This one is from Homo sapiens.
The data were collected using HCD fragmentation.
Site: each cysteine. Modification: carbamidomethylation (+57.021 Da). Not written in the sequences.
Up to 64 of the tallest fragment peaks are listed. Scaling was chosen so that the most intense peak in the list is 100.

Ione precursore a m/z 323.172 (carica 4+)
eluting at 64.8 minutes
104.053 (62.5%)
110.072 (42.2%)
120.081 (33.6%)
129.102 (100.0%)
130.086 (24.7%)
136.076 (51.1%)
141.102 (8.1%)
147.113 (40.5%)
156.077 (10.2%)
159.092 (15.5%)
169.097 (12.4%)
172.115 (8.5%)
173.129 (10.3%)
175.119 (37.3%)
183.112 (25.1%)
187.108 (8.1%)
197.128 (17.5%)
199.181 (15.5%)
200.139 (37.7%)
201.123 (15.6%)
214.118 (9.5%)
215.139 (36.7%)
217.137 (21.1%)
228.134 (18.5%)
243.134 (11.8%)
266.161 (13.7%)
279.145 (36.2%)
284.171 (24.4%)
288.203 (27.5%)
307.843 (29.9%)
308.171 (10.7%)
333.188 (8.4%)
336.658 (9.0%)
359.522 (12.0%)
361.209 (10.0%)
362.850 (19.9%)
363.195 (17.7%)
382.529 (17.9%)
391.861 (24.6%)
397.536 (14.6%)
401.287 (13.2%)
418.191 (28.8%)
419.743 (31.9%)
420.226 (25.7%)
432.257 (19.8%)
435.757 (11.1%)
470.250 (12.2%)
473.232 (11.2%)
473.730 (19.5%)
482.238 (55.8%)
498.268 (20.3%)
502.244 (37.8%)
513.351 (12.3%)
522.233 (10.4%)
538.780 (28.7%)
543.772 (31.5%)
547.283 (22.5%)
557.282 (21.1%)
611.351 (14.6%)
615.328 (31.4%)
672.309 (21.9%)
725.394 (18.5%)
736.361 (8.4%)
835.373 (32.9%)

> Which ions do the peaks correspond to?
- 110.07: immonium H
- 129.10: y1-H2O
- 130.09: y1-NH3
- 136.08: immonium Y
- 147.11: y1
- 159.09: immonium W
- 214.12: b2
- 266.16: y2-H2O
- 279.15: y4^2
- 284.17: y2
- 336.66: y5^2
- 359.52: y8^3
- 397.54: y9^3
- 418.19: y6^2
- 470.25: y3
- 473.23: y7-H2O^2
- 482.24: y7^2
- 538.78: y8^2
- 557.28: y4
- 672.31: y5
- 835.37: y6

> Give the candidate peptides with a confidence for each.
- VNLKYDSWHK [0.99]

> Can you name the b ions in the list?
b2.

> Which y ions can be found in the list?
y1, y2, y3, y4, y5, y6, y7, y8 and y9.